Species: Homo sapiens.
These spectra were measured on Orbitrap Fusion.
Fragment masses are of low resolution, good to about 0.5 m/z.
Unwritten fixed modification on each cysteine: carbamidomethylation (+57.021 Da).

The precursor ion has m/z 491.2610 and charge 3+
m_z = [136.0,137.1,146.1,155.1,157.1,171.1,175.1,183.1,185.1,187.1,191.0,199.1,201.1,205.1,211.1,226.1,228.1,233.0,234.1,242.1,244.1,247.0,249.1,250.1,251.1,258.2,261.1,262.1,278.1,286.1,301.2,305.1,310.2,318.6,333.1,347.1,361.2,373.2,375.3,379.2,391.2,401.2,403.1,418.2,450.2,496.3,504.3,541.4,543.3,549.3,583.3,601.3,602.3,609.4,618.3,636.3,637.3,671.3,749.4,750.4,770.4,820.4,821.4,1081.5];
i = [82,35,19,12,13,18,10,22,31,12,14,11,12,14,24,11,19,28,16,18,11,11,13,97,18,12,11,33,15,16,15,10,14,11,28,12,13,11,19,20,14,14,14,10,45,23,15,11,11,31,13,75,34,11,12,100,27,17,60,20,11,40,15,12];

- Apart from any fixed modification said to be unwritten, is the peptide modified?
  Yes - a heavy SILAC label on R14.

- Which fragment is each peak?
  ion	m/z
Y immonium	136.0
y1	185.1
y2	242.1
a2	250.1
b2-NH3	261.1
b2	278.1
y3-H2O or y11^3	361.2
b3-H2O	373.2
y7^2	375.3
y3	379.2
b3	391.2
y4	450.2
y11^2	541.4
y5	549.3
y6-H2O	618.3
y6	636.3
y6 iso1	637.3
y7	749.4
y7 iso1	750.4
y8	820.4
y8 iso1	821.4
y11	1081.5

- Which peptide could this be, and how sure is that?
  NYLGGFALSVAHGR[Label:13C(6)15N(4)], probability 0.99

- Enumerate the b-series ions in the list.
  b2 and b3.

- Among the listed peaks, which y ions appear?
  y1, y2, y3, y4, y5, y6, y7, y8 and y11.

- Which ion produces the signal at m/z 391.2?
  The ion observed at m/z 391.2 is b3. It represents the first 3 residues (NYL), charge 1+.